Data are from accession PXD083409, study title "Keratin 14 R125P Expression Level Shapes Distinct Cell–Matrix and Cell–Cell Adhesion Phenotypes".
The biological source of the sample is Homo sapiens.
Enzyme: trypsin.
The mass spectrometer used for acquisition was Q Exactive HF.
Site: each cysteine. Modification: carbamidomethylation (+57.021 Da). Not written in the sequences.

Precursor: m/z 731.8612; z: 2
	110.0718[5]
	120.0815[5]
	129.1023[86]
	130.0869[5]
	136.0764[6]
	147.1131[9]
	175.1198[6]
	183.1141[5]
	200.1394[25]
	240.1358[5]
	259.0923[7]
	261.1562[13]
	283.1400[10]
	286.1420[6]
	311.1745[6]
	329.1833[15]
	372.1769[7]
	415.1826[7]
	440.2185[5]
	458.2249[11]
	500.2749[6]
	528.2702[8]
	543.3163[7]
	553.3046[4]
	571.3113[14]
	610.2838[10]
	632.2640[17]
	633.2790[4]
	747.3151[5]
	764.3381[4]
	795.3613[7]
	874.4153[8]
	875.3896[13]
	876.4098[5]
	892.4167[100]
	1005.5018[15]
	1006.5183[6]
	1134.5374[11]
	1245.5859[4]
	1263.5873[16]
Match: AKEELPGQSFDNK
Estimated confidence: 0.99
Other contenders: none in contention
Theoretical neutral mass: 1461.7100 Da; Explained intensity: 85%; Bond coverage: 8 of 12; Residues the ladder does not order: A1-K2, G7-Q8, S9-D11
Fragment assignments:
| m/z | ion |
|---|---|
| 120.0815 | imm(F) |
| 129.1023 | y1-H2O |
| 130.0869 | y1-NH3 |
| 147.1131 | y1 |
| 183.1141 | b2-NH3 |
| 200.1394 | b2 |
| 259.0923 | internal-EE |
| 261.1562 | y2 |
| 283.1400 | internal-PGQ |
| 311.1745 | b3-H2O |
| 329.1833 | b3 |
| 372.1769 | internal-EEL |
| 440.2185 | b4-H2O |
| 458.2249 | b4 |
| 500.2749 | internal-KEEL |
| 543.3163 | a5 |
| 553.3046 | b5-H2O |
| 571.3113 | b5 |
| 610.2838 | y5 |
| 632.2640 | internal-PGQSFD |
| 795.3613 | y7 |
| 875.3896 | y8-NH3 |
| 892.4167 | y8 |
| 1005.5018 | y9 |
| 1134.5374 | y10 |
| 1245.5859 | y11-H2O |
| 1263.5873 | y11 |